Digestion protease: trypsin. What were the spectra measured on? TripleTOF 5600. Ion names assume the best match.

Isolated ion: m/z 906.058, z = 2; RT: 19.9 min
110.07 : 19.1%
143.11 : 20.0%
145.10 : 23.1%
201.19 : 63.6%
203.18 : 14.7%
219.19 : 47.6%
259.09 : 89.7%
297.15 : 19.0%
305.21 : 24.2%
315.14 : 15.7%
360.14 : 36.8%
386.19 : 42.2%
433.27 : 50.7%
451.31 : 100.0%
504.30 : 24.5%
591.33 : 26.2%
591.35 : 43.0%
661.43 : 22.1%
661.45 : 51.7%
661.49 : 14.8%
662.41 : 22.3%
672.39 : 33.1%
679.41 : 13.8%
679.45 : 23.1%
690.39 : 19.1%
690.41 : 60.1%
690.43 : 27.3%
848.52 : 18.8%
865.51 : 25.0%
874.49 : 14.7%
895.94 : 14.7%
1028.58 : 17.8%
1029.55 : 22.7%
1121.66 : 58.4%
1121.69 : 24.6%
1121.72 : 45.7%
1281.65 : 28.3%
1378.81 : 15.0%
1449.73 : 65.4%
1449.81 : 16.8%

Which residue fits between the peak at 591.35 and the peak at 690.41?
The gap is 99.06, which matches valine (V), residue mass 99.07.

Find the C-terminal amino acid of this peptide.
That is lysine (K).

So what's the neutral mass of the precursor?
Neutral mass: 1810.101 Da; formula: (m/z − 1.00728) × 2.

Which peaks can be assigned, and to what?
{"y1 +K(itraq8)": 451.31, "y3 +PL": 661.45, "y7": 1121.69, "y10 +ASV": 1378.81, "b1 +(itraq8)-Q": 433.27, "b2 +A": 504.30, "b3 +S": 591.35, "b4 +V": 690.41, "b4-H2O": 672.39}

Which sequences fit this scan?
(itraq8)-QASVPISYPLK(itraq8) [confident]

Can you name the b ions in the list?
b1, b2, b3 and b4.

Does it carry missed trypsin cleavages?
No, none.